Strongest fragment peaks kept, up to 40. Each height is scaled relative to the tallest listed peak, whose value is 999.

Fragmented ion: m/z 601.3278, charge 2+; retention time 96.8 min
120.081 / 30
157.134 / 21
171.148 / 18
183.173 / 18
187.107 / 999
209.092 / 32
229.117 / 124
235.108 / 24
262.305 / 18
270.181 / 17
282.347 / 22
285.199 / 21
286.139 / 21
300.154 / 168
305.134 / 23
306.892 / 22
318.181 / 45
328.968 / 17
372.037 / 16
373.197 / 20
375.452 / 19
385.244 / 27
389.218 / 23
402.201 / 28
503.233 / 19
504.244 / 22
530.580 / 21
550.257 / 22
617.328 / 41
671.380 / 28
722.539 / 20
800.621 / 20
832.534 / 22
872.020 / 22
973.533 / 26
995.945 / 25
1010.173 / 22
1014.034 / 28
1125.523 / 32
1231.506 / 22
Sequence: LDALFGLVGEPA
Confidence: very likely, 90%
Runners-up: -
Formula: C56H88N12O17
Monoisotopic mass: 1200.6390 Da
Matched intensity: 69%
Cleavages seen: 4 of 11
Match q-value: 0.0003
Source protein: Recombination-associated protein RdgC (rdgC, A0A2K8U2Y0)
Residues: 289-300
Organism: Candidatus Thiodictyon
Order not shown by the fragments: L1-D2, L4-G6, L7-E10, P11-A12
Fragment assignments: F immonium at 120.08 | y2 at 187.11 | b2 at 229.12 | internal GLV at 270.18 | internal VGE at 286.14 | b3 at 300.15 | internal LFG at 318.18 | internal ALFG at 389.22 | b6 at 617.33 | y10 at 973.53

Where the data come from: Species: Candidatus Thiodictyon syntrophicum str. Cad16. The sample: strain: Cad16T; genome: GCA_002813775.1; material: cells from in situ dialysis bag culture; medium: autotrophic Pfennig's medium II; setting: Lake Cadagno chemocline, in situ. Digested with trypsin. Fragmentation by HCD; spectra measured on Q Exactive.